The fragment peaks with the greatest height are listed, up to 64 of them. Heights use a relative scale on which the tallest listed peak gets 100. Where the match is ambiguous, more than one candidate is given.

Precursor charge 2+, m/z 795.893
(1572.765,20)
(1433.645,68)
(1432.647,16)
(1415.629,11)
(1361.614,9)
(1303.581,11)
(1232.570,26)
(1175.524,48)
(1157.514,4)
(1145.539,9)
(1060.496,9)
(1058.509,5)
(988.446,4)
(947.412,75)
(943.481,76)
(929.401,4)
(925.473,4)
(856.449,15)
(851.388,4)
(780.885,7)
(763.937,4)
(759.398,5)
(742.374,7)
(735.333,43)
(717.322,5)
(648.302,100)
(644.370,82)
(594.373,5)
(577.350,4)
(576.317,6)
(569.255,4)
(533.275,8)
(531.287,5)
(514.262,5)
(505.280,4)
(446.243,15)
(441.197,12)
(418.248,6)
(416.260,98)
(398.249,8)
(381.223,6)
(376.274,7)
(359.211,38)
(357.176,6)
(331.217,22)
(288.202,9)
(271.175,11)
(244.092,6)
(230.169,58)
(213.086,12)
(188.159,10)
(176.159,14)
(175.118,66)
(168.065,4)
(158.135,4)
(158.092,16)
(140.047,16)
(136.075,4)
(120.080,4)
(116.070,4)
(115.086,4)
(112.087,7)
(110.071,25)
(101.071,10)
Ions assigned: 101.071 = immonium Q, 112.087 = immonium R-NH3, 158.092 = y1-NH3, 175.118 = y1, 213.086 = internal PD, 230.169 = tag ion, 244.092 = internal DQ, 271.175 = y2-NH3, 288.202 = y2, 331.217 = a1, 357.176 = internal LDQ, 359.211 = b1, 398.249 = y3-H2O, 416.260 = y3, 418.248 = a2, 441.197 = internal PDLD, 446.243 = b2, 505.280 = a3, 514.262 = y4-NH3, 531.287 = y4, 533.275 = b3, 569.255 = internal PDLDQ, 644.370 = y5, 648.302 = b4, 717.322 = b5-H2O, 735.333 = b5, 742.374 = y6-NH3, 759.398 = y6, 856.449 = y7, 925.473 = y8-H2O, 929.401 = b7-H2O, 943.481 = y8, 947.412 = b7, 1058.509 = y9, 1060.496 = b8, 1145.539 = y10, 1157.514 = b9-H2O, 1175.524 = b9, 1232.570 = y11, 1303.581 = b10
Sequence: (tmt)-ESSDSPDLDQLR, probability 99%
Cleavages seen: 11 of 11 | Source protein: PPM-type phosphatase domain-containing protein (NEMVEDRAFT_v1g213347, A7SJS2) | Residues: 91-102 | Observed mass: 1589.771 Da

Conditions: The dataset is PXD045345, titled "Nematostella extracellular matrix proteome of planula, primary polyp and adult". Sample origin: Nematostella vectensis. Sample details: material: decellularized mesoglea (extracellular matrix). For digestion, trypsin was used. The mass spectrometer used for acquisition was Q Exactive.